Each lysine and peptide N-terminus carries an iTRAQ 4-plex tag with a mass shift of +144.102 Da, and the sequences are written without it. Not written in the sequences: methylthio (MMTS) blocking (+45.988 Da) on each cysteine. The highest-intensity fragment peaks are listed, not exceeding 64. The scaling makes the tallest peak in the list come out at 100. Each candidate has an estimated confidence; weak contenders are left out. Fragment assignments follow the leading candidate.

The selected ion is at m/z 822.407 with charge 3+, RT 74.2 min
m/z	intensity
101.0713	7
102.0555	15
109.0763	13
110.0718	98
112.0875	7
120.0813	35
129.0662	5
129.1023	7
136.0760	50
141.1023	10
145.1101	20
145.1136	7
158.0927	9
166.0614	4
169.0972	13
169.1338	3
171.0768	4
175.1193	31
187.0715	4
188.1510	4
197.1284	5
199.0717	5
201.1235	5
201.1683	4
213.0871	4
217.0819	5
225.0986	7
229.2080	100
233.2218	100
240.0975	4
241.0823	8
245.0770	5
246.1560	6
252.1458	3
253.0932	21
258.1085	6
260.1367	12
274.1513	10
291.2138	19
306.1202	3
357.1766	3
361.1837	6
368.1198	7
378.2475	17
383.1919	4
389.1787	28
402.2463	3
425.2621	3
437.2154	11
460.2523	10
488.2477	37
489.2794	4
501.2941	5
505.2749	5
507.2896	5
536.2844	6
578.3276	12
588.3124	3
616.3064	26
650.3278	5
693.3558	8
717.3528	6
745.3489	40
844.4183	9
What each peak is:
- y1 +K, 291.2138
- y2 +S, 378.2475
- y3 +E, 507.2896
- y4 +A, 578.3276
- y5 +D, 693.3558
- b1 +D, 260.1367
- b2 +E, 389.1787
- b3 +V, 488.2477
- b4 +Q, 616.3064
- b5 +E, 745.3489
- b6 +V, 844.4183
- y3-H2O, 489.2794
- a2, 361.1837
- a3, 460.2523
- a4, 588.3124
- a5, 717.3528
- int. PA-CO, 141.1023
- int. PA, 169.0972
- int. DA, 187.0715
- int. ES-H2O, 199.0717
- int. ES, 217.0819
- int. DH-CO, 225.0986
- int. QE-H2O, 240.0975
- int. DH, 253.0932
- int. QE, 258.1085
- int. EVQ, 357.1766
- int. DHD, 368.1198
- int. PAVD, 383.1919
- immonium Q, 101.0713
- immonium E, 102.0555
- immonium H, 110.0718
- immonium F, 120.0813
- immonium Y, 136.0760
- whole tag, 145.1101
Hits:
1. DEVQEVVYFPAVDHDAESK	99%
Mods: only the fixed ones
Formula: C104[13C]6H165N25[15N]2O37
Theoretical neutral mass: 2464.2002 Da
Protein: Secernin-1 (Scrn1, Q9CZC8)
Location: 33-51
Observed mass: 2464.199 Da

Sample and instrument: The biological source of the sample is Mus musculus. Proteins were digested with trypsin. Note that the instrument was Q Exactive.